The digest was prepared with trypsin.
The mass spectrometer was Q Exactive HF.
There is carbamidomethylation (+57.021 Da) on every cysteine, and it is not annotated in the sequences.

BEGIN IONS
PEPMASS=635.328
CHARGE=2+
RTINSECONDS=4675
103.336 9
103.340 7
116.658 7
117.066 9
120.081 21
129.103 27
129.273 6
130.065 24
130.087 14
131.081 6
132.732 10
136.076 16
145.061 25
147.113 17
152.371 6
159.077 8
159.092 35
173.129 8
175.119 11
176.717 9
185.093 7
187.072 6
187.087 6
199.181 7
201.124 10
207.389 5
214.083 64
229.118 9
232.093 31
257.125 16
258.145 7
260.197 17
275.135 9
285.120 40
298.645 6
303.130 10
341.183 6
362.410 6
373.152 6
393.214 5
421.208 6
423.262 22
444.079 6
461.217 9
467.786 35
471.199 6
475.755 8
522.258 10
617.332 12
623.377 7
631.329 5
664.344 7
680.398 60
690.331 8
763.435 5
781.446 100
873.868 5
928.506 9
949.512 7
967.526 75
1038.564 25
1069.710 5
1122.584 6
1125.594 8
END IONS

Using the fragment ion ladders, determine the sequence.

The precursor has m/z 635.328 and charge 2+, which gives a neutral mass of 1268.641 Da.

y series, C-terminal end first, starting from the mass of water plus a proton (19.018):
y1 147.113: +128.095 = K
y2 260.197: +113.084 = L/I
y3 423.262: +163.065 = Y
y5 623.377: +200.115 = possibly L/I + S, or T + V (order not shown)
y6 680.398: +57.021 = G
y7 781.446: +101.048 = T
y8 967.526: +186.080 = W
y9 1038.564: +71.038 = A
y10 1125.594: +87.030 = S
Last y ion to whole peptide (MH+): 144.05 = possibly G + S (order not shown)

b series (read from the N-terminus; start 1.007, a proton):
b2 145.061: +144.054 = possibly G + S (order not shown)
b3 232.093: +87.032 = S
b4 303.130: +71.037 = A

What the steps support is {144.054}SAWTG{200.115}YLK; they leave the rest open. Each L may be isoleucine.

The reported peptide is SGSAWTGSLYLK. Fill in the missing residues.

The gap of 144.054 is SG, calculated 144.053.
The gap of 200.115 is SL, calculated 200.116.
Whole peptide: calculated 1268.640 Da, measured 1268.641.

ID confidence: 99%
Fragment annotation: 781.45 y7, 967.53 y8, 214.08 b3-H2O, 680.40 y6, 285.12 b4-H2O, 159.09 immonium W, 232.09 b3, 129.10 y1-H2O, 1038.56 y9, 145.06 b2, 423.26 y3, 147.11 y1, 260.20 y2, 136.08 immonium Y, 130.09 y1-NH3, 201.12 internal SL, 303.13 b4, 117.07 a2, 275.14 a4, 159.08 internal SA, 475.76 y8-NH3²⁺, 173.13 internal SL-CO, 1125.59 y10, 623.38 y5, 258.15 internal GSL, 949.51 y8-H2O, 131.08 internal SA-CO, 471.20 b5-H2O, 421.21 internal GSLY, 763.44 y7-H2O